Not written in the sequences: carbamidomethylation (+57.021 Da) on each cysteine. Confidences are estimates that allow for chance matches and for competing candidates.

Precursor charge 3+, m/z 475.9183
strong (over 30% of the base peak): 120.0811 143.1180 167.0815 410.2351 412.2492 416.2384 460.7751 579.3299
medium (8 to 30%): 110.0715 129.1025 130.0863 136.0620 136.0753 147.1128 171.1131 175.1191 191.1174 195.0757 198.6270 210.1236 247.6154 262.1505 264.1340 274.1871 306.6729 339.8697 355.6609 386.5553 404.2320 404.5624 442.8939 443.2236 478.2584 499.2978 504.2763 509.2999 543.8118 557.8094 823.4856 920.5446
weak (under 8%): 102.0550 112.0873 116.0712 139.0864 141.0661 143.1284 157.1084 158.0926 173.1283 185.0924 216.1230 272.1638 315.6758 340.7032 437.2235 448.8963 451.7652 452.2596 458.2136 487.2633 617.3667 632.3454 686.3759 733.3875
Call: GLAS[+79.9663]PPPGGALRPR, good, 90%
PTMs: phosphorylation on S4; Calculated monoisotopic mass: 1424.7289 Da; Matched intensity: 38%; Bond coverage: 5 of 13; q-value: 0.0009; From protein: Proline-rich transmembrane protein 3 (PRRT3, Q5FWE3); Organism: Homo sapiens
Ion assignments: {"imm(R-NH3)": 112.0873, "a2": 143.1180, "y1-H2O": 157.1084, "y1-NH3": 158.0926, "b2": 171.1131, "y1": 175.1191, "y8++": 412.2492, "y9-NH3++": 452.2596, "y9++": 460.7751, "y10++": 509.2999, "y11-H3PO4++": 543.8118, "y12-H3PO4++": 579.3299, "y8": 823.4856, "y9": 920.5446}

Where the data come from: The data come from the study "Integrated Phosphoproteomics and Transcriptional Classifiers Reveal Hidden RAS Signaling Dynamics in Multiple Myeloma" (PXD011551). The sample originates from Homo sapiens. Sample conditions: health: multiple myeloma; strain: MM.1S; extract: phosphopeptide enrichment (Fe3+-IMAC). Digest: trypsin. Fragmentation by HCD; spectra measured on Q Exactive Plus.